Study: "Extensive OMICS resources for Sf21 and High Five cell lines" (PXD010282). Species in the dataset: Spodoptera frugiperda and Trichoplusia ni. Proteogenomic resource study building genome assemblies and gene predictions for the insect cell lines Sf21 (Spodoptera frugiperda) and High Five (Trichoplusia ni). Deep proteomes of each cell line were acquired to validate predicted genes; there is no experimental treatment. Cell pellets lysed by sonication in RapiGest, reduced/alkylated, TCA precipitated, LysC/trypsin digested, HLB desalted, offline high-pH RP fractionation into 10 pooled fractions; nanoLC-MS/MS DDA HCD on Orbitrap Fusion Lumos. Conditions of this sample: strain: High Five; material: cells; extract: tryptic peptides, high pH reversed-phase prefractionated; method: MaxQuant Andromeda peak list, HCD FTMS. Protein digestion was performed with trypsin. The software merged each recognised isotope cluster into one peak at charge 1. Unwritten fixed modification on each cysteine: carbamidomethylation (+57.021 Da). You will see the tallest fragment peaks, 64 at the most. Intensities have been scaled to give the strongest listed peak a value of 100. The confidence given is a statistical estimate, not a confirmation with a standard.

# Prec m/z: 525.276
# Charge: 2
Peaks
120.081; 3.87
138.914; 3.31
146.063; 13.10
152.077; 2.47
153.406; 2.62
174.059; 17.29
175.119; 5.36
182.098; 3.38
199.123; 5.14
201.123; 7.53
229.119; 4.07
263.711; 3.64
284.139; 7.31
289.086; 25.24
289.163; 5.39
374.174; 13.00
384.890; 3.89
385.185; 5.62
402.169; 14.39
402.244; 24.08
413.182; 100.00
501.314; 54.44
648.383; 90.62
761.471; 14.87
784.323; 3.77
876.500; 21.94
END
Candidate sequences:
1. (+42.01)-MDLFVINR: 0.99
Elemental formula: C47H76N12O13S
Explained intensity: 69%
Bonds covered: 7 of 7
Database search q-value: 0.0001
Measured neutral mass: 1048.537 Da
Stretches of unproven order: none
Matched peaks: 175.119 is y1 +R, 289.163 is y2 +N, 402.244 is y3 +I, 501.314 is y4 +V, 648.383 is y5 +F, 761.471 is y6 +L, 876.500 is y7 +D, 174.059 is b1 +(+42.01)-M, 289.086 is b2 +D, 402.169 is b3 +L, 146.063 is a1, 374.174 is a3, 201.123 is internal DL-CO, 229.119 is internal DL, 120.081 is imm. F